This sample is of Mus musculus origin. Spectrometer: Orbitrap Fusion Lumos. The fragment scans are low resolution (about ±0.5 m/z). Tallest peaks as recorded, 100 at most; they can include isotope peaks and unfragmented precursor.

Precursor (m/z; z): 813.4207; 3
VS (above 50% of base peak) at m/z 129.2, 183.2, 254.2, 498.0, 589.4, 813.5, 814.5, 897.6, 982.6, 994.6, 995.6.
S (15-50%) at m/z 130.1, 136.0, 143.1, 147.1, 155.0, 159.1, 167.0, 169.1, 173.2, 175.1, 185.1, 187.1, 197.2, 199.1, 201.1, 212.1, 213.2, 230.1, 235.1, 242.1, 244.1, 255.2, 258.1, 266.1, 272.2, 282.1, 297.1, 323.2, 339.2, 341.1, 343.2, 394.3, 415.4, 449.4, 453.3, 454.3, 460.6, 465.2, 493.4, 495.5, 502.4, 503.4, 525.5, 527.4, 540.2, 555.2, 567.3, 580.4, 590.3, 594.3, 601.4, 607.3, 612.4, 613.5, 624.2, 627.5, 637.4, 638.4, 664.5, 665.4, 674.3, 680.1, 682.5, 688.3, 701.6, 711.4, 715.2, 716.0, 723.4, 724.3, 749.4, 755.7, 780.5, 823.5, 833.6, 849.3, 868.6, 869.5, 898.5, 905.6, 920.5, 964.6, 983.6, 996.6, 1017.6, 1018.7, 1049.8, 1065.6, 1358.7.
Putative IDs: {"LSAVSSRPTT[Phospho]PPVAPPQAVSGPNK": "60%", "LSAVSSRPT[Phospho]TPPVAPPQAVSGPNK": "30%", "LSAVSS[Phospho]RPTTPPVAPPQAVSGPNK": "5%"}
Source protein: Transcription initiation factor TFIID subunit 9B (Taf9b, Q6NZA9); Organism: Mus musculus
What each peak is, assuming the first: y1 = 147.1, y4 = 415.4, y5 = 502.4, y6 = 601.4, y9 = 897.6, y9^2+ = 449.4, y10 = 994.6, y10^2+ = 498.0, y11 = 1065.6, y14 = 1358.7, y14^2+ = 680.1, y17^2+ = 869.5, b2 = 201.1, b3 = 272.2, b7 = 701.6, y1-18 = 129.2, b2-18 = 183.2, b6-18 = 527.4, b8-18 = 780.5, b10-98 = 982.6, a2 = 173.2, y5 13C = 503.4, y9 13C = 898.5, b10-98 13C = 983.6, y10 13C = 995.6